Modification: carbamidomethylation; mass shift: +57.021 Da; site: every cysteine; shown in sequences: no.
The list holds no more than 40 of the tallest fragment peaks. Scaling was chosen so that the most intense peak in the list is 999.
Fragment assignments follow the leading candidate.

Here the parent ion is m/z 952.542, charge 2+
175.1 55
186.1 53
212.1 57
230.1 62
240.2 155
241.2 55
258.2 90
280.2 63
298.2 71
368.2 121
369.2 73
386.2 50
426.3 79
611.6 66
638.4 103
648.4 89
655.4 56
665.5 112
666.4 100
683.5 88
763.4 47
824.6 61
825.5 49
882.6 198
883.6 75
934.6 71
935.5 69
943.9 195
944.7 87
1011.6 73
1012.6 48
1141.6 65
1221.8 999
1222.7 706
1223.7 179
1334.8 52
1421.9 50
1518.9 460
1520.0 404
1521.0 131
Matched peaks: [(175.1, "y1"), (825.5, "y8"), (882.6, "y9"), (1011.6, "y10"), (1221.8, "y12"), (611.6, "y12 2+"), (1334.8, "y13"), (1421.9, "y14"), (1518.9, "y15"), (258.2, "b2"), (386.2, "b3"), (683.5, "b6"), (638.4, "b12 2+"), (240.2, "b2-H2O"), (368.2, "b3-H2O"), (665.5, "b6-H2O"), (763.4, "b7-NH3"), (230.1, "a2"), (655.4, "a6"), (943.9, "parent-H2O 2+"), (883.6, "y9 13C"), (1012.6, "y10 13C"), (1222.7, "y12 13C"), (1520.0, "y15 13C")]
Matches:
#1 QEKPSIPIEGPVAVQGVR (99%)
Mods: none
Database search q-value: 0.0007
Protein's organism: Trypanosoma brucei
Observed mass: 1903.069 Da

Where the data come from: The sample was sourced from Trypanosoma brucei. The sample: strain: procyclic form 29-13; material: mitochondrial extract; extract: streptavidin pulldown of biotinylated proteins; genotype: parental (no TurboID). The digesting enzyme was trypsin. Fragmentation by HCD; spectra measured on Orbitrap Fusion Lumos. Fragment tolerance: 0.5 m/z.